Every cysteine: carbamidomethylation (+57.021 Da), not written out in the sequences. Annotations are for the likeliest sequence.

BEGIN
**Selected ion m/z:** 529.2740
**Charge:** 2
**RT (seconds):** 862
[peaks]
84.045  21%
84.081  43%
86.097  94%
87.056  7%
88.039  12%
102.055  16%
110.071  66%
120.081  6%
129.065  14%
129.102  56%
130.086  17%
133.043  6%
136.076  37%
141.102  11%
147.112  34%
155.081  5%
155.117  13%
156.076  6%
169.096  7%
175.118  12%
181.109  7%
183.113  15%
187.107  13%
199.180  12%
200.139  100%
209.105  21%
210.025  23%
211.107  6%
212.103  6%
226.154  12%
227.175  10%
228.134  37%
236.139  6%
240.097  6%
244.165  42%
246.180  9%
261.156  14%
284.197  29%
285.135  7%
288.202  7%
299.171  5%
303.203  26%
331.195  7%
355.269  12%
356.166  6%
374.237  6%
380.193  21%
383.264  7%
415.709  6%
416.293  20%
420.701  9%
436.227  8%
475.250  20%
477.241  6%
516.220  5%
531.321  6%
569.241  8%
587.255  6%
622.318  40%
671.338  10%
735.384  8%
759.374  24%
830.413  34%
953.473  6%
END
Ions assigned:
147.112 → y1 +K
244.165 → y2 +P
331.195 → y3 +S
475.250 → y5 +GS
622.318 → y6 +F
759.374 → y7 +H
380.193 → y7^2
830.413 → y8 +A
415.709 → y8^2
228.134 → b2 +NI
299.171 → b3 +A
436.227 → b4 +H
129.102 → y1-H2O
130.086 → y1-NH3
226.154 → y2-H2O
211.107 → b2-NH3
87.056 → a1
200.139 → a2
181.109 → internal-AH-CO
209.105 → internal-AH
285.135 → internal-HF
84.081 → imm. K-NH3
86.097 → imm. L/I
110.071 → imm. H
120.081 → imm. F
Peptide call: NIAHFGSSPK
Reliability: secure, 99%
Mods: none; Elemental formula: C47H72N14O14; Precursor mass error: -1.7 ppm; Explained intensity: 61%; Bond coverage: 7 of 9; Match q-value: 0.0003

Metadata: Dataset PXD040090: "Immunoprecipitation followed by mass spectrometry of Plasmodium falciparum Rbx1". Biological source: Plasmodium falciparum 3D7. Conditions of this sample: genotype: episomal PfRbx1-myc expression; treatment: Myc-Trap immunoprecipitation; extract: anti-Myc immunoprecipitate eluate. Digested with trypsin. Instrument: Q Exactive HF, HCD.